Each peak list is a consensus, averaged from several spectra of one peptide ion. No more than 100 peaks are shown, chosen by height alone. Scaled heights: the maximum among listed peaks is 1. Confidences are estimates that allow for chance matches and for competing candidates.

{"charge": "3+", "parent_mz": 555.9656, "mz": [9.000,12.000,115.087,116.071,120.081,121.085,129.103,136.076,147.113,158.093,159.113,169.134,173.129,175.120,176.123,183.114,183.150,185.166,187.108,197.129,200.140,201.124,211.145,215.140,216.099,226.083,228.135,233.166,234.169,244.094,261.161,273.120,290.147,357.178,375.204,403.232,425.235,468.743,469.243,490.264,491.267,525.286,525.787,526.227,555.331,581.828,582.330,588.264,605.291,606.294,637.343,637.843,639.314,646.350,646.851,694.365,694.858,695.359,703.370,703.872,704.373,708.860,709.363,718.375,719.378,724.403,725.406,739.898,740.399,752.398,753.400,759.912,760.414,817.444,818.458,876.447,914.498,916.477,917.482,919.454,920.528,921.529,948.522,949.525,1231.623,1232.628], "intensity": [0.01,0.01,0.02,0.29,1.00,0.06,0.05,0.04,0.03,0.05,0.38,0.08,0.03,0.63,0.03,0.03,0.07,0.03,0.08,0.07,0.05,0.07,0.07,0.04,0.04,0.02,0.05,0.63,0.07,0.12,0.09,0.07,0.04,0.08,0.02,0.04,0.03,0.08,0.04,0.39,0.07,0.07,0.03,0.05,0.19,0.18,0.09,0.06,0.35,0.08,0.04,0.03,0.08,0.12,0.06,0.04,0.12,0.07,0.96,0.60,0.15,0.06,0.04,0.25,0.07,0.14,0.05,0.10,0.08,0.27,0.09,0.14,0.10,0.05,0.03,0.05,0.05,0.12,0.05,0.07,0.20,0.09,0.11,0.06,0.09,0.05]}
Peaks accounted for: 120.081 -> imm. F; 121.085 -> imm. F 13C; 158.093 -> y1-NH3+; 169.134 -> int(PV-CO); 173.129 -> int(SL-CO); 175.120 -> y1+; 176.123 -> y1+ 13C; 183.114 -> int(SL-H2O); 183.150 -> int(LP-CO); 197.129 -> int(PV); 200.140 -> int(IN-CO); 201.124 -> int(SL); 211.145 -> int(LP); 228.135 -> int(IN); 233.166 -> a2+; 234.169 -> a2+ 13C; 261.161 -> b2+; 273.120 -> y2-NH3+; 290.147 -> y2+; 375.204 -> b3+; 403.232 -> y3+; 425.235 -> int(PVID); 469.243 -> y12+++; 490.264 -> y4+; 491.267 -> y4+ 13C; 526.227 -> b4+; 588.264 -> y5-NH3+; 605.291 -> y5+; 606.294 -> y5+ 13C; 637.343 -> y11-H2O++; 637.843 -> y11-H2O++ 13C; 639.314 -> b5+; 646.350 -> y11++; 646.851 -> y11++ 13C; 694.365 -> y12-H2O++; 694.858 -> y12-NH3++; 695.359 -> y12-NH3++ 13C; 703.370 -> y12++; 703.872 -> y12++ 13C; 704.373 -> y12++ 13C2; 718.375 -> y6+; 719.378 -> y6+ 13C; 724.403 -> a6+; 725.406 -> a6+ 13C; 752.398 -> b6+; 753.400 -> b6+ 13C; 759.912 -> y13++; 760.414 -> y13++ 13C; 817.444 -> y7+; 818.458 -> y7+ 13C; 914.498 -> y8+; 920.528 -> a8+; 921.529 -> a8+ 13C; 948.522 -> b8+; 949.525 -> b8+ 13C
First choice: FINELLPVIDSLDR and a sodium ion in place of a proton (+21.982 Da), position not fixed by the fragments
Confidence: very high, 99%
Not ruled out: -

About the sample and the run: Sampled organism(s): Escherichia coli. Ion dissociation was performed by HCD.